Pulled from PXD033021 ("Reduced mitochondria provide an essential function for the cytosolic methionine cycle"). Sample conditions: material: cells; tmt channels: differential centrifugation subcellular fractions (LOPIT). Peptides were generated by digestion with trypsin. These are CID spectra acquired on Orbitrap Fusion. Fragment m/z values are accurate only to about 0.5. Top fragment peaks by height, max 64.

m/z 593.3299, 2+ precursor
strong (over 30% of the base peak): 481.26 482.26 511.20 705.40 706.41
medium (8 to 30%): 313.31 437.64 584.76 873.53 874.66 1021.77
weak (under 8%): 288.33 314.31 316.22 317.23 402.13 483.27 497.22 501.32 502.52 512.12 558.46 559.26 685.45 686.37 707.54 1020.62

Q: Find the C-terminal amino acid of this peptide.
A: Phenylalanine, i.e. F.

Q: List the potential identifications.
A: (+229.16)-TGLGFPAFF
Estimated confidence: 99%

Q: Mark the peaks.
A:
ion	m/z
y(2)	313.31
y(4)	481.26
b(3)	501.32
b(4)	558.46
b(5)	705.40
b(7)	873.53
b(8)	1020.62

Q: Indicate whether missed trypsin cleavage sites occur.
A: No missed sites.